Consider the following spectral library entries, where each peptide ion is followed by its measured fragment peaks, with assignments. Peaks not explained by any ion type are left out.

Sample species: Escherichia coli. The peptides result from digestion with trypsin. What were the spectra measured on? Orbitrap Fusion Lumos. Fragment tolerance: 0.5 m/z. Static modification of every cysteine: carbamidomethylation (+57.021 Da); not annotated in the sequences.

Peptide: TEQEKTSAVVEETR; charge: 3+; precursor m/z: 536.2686
175.06 [45] "y_1"; 203.13 [96] "a_2 or y_3^2+"; 231.07 [25] "b_2";
258.07 [26] "y_2-H2O"; 276.21 [76] "y_2"; 358.97 [41] "b_3 or b_6^2+";
405.21 [67] "y_3"; 534.24 [99] "y_4"; 633.28 [100] "y_5";
634.24 [32] "y_5 isotope"; 732.27 [28] "y_6"; 787.33 [39] "b_7-NH3";
890.38 [34] "y_8"; 991.49 [26] "y_9"
Posterior probability: 99%

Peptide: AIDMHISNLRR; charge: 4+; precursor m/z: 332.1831
157.07 [54] "a_2 or y_1-H2O"; 175.14 [100] "y_1"; 185.15 [26] "b_2";
223.13 [51] "y_3^2+"; 299.35 [22] "y_7^3+"; 314.16 [18] "y_2-NH3 or y_5-H2O^2+";
323.15 [20] "y_5^2+"; 379.76 [36] "y_6^2+"; 448.23 [14] "y_7^2+";
489.29 [17] "b_9-H2O^2+"; 628.33 [44] "y_10^2+"; 645.33 [16] "y_5"
Posterior probability: 99%

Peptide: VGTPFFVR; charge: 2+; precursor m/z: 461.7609
120.11 [50] "Imm-F"; 129.17 [70] "a_2"; 157.08 [42] "b_2";
175.13 [100] "y_1"; 257.10 [15] "y_2-NH3"; 258.07 [22] "b_3";
333.21 [31] "y_5^2+"; 403.22 [22] "y_3-H2O"; 421.23 [43] "y_3";
568.27 [51] "y_4"; 665.32 [89] "y_5"
Posterior probability: 99%